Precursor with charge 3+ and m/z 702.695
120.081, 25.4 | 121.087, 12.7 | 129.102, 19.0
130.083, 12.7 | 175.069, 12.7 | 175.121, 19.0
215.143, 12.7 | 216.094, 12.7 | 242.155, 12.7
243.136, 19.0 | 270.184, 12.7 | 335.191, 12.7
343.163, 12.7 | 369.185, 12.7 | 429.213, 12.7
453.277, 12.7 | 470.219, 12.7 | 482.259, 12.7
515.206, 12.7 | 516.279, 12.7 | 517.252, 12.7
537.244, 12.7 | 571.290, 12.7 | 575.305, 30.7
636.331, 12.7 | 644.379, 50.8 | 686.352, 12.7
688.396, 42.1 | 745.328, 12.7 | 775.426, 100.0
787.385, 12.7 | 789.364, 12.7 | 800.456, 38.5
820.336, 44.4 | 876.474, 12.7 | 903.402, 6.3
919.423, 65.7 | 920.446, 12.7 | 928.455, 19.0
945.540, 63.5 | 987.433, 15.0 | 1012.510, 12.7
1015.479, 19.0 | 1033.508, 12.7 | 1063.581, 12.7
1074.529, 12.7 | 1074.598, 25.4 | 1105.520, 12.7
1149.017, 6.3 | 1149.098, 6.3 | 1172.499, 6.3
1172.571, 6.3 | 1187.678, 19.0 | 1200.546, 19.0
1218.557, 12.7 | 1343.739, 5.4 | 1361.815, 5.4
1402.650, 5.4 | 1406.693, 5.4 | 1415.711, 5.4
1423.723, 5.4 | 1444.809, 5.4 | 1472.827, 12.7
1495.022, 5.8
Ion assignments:
| m/z | ion |
|---|---|
| 575.305 | y5 |
| 688.396 | y6 +L |
| 775.426 | y7 +S |
| 945.540 | y9 +GL |
| 1074.598 | y10 +E |
| 1187.678 | y11 +L |
| 1343.739 | y13 +GV |
| 1444.809 | y14 +T |
| 216.094 | b2 +QS |
| 515.206 | b5 +DSP |
| 820.336 | b8 +FTG |
| 919.423 | b9 +V |
| 1218.557 | b12 +LEG |
| 129.102 | y1-H2O |
| 130.083 | y1-NH3 |
| 745.328 | b7-H2O |
| 1015.479 | b10-NH3 |
| 1200.546 | b12-H2O |
| 120.081 | F immonium |
Possible identities: {"QSDSPFTGVLEGLSLNSVQK": 0.99}
Calculated mass: 2105.0641 Da | Intensity explained: 49% | Observed mass: 2105.063 Da | Residues the ladder does not order: Q1-S2, D3-P5, N16-K20

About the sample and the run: Recorded for this sample: organism: Schwanniomyces etchellsii; strain: CECT 11406; material: yeast cells. Peptides were produced with trypsin as the protease. Recorded on TripleTOF 6600+.